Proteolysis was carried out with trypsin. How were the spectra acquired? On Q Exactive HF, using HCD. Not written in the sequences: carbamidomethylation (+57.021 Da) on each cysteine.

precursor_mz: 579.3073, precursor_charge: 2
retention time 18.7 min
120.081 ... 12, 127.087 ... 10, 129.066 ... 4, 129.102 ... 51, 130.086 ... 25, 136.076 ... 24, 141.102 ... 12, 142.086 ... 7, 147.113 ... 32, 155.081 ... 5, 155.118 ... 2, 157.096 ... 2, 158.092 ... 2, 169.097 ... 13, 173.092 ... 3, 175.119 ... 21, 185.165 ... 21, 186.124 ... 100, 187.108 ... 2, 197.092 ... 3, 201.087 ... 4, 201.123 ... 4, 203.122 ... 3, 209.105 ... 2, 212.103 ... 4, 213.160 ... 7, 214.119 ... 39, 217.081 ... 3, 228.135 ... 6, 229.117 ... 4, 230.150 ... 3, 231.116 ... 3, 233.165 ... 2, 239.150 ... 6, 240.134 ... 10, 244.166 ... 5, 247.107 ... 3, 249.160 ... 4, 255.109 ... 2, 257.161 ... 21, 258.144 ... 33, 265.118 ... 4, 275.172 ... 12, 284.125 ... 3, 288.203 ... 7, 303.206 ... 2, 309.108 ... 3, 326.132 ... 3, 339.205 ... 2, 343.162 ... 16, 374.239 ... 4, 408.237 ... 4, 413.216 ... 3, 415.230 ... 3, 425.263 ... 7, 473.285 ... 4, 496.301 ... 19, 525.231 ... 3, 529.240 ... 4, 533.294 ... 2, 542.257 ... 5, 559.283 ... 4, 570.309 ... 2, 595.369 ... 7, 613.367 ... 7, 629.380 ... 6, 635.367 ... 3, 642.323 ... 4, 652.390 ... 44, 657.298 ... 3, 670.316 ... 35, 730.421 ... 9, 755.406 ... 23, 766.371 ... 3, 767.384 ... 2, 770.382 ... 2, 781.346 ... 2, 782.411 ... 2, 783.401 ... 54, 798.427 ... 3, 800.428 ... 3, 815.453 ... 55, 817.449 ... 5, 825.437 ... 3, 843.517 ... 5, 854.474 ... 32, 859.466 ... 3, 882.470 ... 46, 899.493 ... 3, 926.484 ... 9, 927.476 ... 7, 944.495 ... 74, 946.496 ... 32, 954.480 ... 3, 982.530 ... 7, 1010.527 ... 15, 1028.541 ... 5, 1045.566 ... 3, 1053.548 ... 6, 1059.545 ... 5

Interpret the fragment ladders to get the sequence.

Precursor m/z 579.3073, charge 2+, neutral mass 1156.600 Da.

y ladder, starting at 19.018 for water plus a proton, read from the C-terminus:
y1 175.119: +156.101 = R
y2 288.203: +113.084 = L/I
y3 425.263: +137.060 = H
y4 496.301: +71.038 = A
y5 595.369: +99.068 = V
y6 652.390: +57.021 = G
y7 815.453: +163.063 = Y
y8 944.495: +129.042 = E
From: last y ion; to: whole peptide (MH+); difference: 213.11 = perhaps G + R, or N + V (order unknown)

Starting from a proton (1.007), the b series reads from the N-terminus:
b2 214.119: +213.112 = perhaps G + R, or N + V (order unknown)
b3 343.162: +129.043 = E

The steps fix {213.112}EYGVAHLR, where a mass stands for residues that they leave open. L stands for leucine or isoleucine, which have the same mass.

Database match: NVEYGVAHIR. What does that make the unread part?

NV accounts for the 213.112 gap (calc. 213.111).
Total: 1156.599 Da calculated, 1156.600 Da from the precursor.

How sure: almost certain, 99%
Annotation: imm. Y = 136.08 | y_1-NH3+ = 158.09 | y_1+ = 175.12 | a_2+ = 186.12 | b_2-NH3+ = 197.09 | b_2+ = 214.12 | internal GVA = 228.14 | y_2+ = 288.20 | b_3-NH3+ = 326.13 | b_3+ = 343.16 | y_3+ = 425.26 | y_4+ = 496.30 | y_5+ = 595.37 | y_6-NH3+ = 635.37 | y_6+ = 652.39 | y_7-NH3+ = 798.43 | y_7+ = 815.45 | y_8-H2O+ = 926.48 | y_8-NH3+ = 927.48 | y_8+ = 944.50
Further peaks fit a co-eluting peptide: IVSETGVAAGVR (2+, m/z 579.83): b_2+ = 213.16 | y_5+ = 473.29 | y_8+ = 730.42 | y_9+ = 859.47 | y_10+ = 946.50 | y_11+ = 1045.57